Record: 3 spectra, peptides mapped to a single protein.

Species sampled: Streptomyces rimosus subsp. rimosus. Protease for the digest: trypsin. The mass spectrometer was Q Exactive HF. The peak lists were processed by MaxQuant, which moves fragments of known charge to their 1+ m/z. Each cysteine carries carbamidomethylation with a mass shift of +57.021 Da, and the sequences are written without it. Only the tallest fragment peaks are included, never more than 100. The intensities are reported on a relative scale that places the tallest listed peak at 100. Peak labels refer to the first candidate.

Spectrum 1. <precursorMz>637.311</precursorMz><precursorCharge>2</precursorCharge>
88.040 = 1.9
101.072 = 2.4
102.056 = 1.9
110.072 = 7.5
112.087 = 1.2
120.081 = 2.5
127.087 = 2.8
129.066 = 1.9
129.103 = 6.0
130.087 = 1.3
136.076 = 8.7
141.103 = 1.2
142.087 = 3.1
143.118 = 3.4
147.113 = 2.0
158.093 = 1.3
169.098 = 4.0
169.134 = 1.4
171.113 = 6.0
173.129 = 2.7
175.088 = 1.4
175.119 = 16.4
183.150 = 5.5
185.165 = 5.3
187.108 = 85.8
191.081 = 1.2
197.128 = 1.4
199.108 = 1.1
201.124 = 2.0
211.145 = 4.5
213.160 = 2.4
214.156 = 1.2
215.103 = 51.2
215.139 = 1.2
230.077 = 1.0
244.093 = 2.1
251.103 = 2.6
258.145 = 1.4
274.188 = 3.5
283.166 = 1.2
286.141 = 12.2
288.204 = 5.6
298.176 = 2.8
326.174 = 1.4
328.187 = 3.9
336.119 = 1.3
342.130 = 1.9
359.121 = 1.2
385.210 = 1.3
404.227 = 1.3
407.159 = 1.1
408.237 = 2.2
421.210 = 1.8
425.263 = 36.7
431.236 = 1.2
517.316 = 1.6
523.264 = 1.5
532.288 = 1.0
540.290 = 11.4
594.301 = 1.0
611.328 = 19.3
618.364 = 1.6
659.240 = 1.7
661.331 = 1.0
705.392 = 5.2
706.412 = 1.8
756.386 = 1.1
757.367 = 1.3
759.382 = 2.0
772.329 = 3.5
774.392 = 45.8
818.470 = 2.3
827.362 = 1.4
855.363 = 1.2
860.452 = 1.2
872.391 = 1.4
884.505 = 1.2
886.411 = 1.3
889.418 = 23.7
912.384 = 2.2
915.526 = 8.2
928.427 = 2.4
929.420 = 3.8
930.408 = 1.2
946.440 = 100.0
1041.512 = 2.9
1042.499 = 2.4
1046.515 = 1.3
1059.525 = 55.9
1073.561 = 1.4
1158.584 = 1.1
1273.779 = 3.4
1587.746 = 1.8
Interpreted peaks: 88.040 -> a(1) | 110.072 -> immonium H | 112.087 -> immonium R-NH3 | 136.076 -> immonium Y | 143.118 -> internal LG-CO | 158.093 -> y(1)-NH3 | 171.113 -> internal LG | 175.119 -> y(1) | 185.165 -> internal VL-CO | 187.108 -> a(2) | 213.160 -> internal VL | 215.103 -> b(2) | 286.141 -> internal LGD | 288.204 -> y(2) | 328.187 -> b(3) | 336.119 -> internal GDY | 385.210 -> b(4) | 407.159 -> internal GDYA | 408.237 -> y(3)-NH3 | 425.263 -> y(3) | 523.264 -> y(4)-NH3 | 540.290 -> y(4) | 594.301 -> y(5)-NH3 | 611.328 -> y(5) | 756.386 -> y(6)-H2O | 757.367 -> y(6)-NH3 | 774.392 -> y(6) | 872.391 -> y(7)-NH3 | 889.418 -> y(7) | 928.427 -> y(8)-H2O | 929.420 -> y(8)-NH3 | 946.440 -> y(8) | 1041.512 -> y(9)-H2O | 1042.499 -> y(9)-NH3 | 1059.525 -> y(9) | 1158.584 -> y(10)
Top hit: DVLGDYADHLR 99%

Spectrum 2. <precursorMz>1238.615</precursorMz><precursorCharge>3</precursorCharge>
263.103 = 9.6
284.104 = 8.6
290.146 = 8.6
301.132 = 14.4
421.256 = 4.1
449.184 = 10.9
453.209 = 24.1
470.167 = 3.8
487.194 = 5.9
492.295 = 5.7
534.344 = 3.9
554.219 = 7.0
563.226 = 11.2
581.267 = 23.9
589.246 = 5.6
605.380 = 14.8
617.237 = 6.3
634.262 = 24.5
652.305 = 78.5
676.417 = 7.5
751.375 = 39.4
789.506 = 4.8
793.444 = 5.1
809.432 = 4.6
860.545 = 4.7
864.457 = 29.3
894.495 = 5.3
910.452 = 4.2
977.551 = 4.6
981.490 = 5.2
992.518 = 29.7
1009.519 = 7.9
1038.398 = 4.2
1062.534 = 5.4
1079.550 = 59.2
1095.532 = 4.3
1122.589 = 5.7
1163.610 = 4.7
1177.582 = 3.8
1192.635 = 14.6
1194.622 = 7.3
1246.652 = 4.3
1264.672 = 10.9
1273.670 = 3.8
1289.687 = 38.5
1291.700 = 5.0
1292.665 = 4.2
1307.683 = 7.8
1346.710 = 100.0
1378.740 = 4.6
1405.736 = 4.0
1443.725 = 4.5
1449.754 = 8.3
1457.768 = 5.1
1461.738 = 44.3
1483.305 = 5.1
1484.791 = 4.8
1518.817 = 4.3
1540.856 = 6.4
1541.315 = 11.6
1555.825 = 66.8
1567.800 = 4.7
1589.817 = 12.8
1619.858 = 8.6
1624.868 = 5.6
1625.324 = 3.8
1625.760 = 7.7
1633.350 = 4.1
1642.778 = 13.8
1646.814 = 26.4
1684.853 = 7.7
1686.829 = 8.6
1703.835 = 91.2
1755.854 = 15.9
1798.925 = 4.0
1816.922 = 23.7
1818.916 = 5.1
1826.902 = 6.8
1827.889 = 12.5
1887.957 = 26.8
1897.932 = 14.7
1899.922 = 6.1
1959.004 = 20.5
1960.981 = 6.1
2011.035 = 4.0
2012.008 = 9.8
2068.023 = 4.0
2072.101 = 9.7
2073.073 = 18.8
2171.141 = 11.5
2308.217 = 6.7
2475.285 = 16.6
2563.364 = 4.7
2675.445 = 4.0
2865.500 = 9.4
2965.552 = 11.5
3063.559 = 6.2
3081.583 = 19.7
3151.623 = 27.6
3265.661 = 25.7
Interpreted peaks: 263.103 -> b(2) | 290.146 -> y(2) | 301.132 -> internal WN | 421.256 -> internal ALHV | 449.184 -> b(3) | 453.209 -> y(3) | 487.194 -> internal WNAD | 563.226 -> b(4) | 581.267 -> y(4) | 617.237 -> b(5)-NH3 | 634.262 -> b(5) | 652.305 -> y(5) | 751.375 -> y(6) | 864.457 -> y(7) | 992.518 -> y(8) | 1038.398 -> b(9) | 1062.534 -> y(9)-NH3 | 1079.550 -> y(9) | 1192.635 -> y(10) | 1273.670 -> y(25)-NH3(2+) | 1289.687 -> y(11) | 1346.710 -> y(12) | 1443.725 -> y(13)-H2O | 1461.738 -> y(13) | 1567.800 -> y(31)-NH3(2+) | 1625.760 -> b(15)-NH3 | 1633.350 -> y(32)(2+) | 1642.778 -> b(15) | 1646.814 -> y(15) | 1686.829 -> y(16)-NH3 | 1703.835 -> y(16) | 1755.854 -> b(16) | 1798.925 -> y(17)-H2O | 1816.922 -> y(17) | 1826.902 -> b(17) | 1887.957 -> y(18) | 1897.932 -> b(18) | 1959.004 -> y(19) | 2011.035 -> b(19) | 2068.023 -> b(20) | 2072.101 -> y(20) | 2171.141 -> y(21) | 2308.217 -> y(22) | 2475.285 -> y(24)-NH3 | 2563.364 -> y(25) | 2965.552 -> y(29) | 3063.559 -> y(30)-NH3 | 3151.623 -> y(31) | 3265.661 -> y(32)
Top hit: DFWNADTGMLAALHVLAALGGQDGPLSQLVAQYDR 99%

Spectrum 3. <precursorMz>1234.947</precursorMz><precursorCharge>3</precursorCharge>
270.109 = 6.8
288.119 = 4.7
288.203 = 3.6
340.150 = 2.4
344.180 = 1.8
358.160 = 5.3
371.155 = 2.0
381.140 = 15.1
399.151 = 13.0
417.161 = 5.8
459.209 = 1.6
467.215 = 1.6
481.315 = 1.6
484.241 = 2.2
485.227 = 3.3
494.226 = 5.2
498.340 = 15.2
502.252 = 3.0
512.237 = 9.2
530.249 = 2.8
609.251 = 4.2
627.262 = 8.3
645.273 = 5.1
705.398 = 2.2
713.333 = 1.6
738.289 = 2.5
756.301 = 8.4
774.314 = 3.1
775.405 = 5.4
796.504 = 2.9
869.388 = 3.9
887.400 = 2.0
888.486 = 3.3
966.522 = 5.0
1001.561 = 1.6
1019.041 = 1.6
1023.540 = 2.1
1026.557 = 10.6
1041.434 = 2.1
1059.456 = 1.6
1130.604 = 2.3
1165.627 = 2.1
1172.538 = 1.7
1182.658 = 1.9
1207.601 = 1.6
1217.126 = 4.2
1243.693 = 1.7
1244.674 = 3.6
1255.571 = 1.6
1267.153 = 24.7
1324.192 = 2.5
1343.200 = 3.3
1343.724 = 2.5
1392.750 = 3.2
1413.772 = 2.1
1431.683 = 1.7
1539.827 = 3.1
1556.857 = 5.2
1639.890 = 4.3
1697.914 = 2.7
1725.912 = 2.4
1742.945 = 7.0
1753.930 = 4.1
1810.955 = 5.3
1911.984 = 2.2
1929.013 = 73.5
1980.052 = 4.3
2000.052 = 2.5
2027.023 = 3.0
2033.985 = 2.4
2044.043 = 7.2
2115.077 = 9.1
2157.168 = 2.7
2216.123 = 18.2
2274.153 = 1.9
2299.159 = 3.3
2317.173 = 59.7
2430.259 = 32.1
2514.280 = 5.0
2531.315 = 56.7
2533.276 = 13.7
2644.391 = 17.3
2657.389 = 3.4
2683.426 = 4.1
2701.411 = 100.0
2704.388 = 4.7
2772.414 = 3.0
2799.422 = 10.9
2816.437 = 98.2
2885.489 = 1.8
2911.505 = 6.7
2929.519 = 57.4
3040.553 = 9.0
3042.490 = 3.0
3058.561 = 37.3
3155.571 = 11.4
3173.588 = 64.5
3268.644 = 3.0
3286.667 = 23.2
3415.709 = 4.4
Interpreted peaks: 270.109 -> b(3)-H2O | 288.119 -> b(3) | 288.203 -> y(2) | 340.150 -> internal ELD-H2O | 344.180 -> internal TEL | 358.160 -> internal ELD | 399.151 -> b(4)-H2O | 417.161 -> b(4) | 459.209 -> internal TELD | 481.315 -> y(4)-NH3 | 498.340 -> y(4) | 502.252 -> a(5) | 512.237 -> b(5)-H2O | 530.249 -> b(5) | 627.262 -> b(6)-H2O | 645.273 -> b(6) | 705.398 -> y(12)(2+) | 756.301 -> b(7)-H2O | 774.314 -> b(7) | 869.388 -> b(8)-H2O | 887.400 -> b(8) | 1026.557 -> y(9) | 1041.434 -> b(10)-H2O | 1059.456 -> b(10) | 1165.627 -> y(10)-NH3 | 1172.538 -> b(11) | 1182.658 -> y(10) | 1255.571 -> b(12)-H2O | 1392.750 -> y(12)-NH3 | 1539.827 -> y(13)-NH3 | 1556.857 -> y(13) | 1725.912 -> y(14)-NH3 | 1742.945 -> y(14) | 1911.984 -> y(15)-NH3 | 1929.013 -> y(15) | 2027.023 -> y(16)-NH3 | 2044.043 -> y(16) | 2115.077 -> y(17) | 2216.123 -> y(18) | 2299.159 -> y(19)-H2O | 2317.173 -> y(19) | 2430.259 -> y(20) | 2514.280 -> y(21)-NH3 | 2531.315 -> y(21) | 2644.391 -> y(22) | 2701.411 -> y(23) | 2799.422 -> y(24)-NH3 | 2816.437 -> y(24) | 2911.505 -> y(25)-H2O | 2929.519 -> y(25) | 3040.553 -> y(26)-H2O | 3058.561 -> y(26) | 3155.571 -> y(27)-H2O | 3173.588 -> y(27) | 3268.644 -> y(28)-H2O | 3286.667 -> y(28) | 3415.709 -> y(29)
Top hit: EGTELDELDGLTITTADWWFNLRPSNTEPLLR 99%

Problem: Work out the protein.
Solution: Phosphomannomutase/phosphoglucomutase (algC, A0ABY3Z534).

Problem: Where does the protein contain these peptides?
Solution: DVLGDYADHLR (152-162), DFWNADTGMLAALHVLAALGGQDGPLSQLVAQYDR (334-368), EGTELDELDGLTITTADWWFNLRPSNTEPLLR (397-428).

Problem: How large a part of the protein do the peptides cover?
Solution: The protein has 452 residues and they cover 78 of them (17%).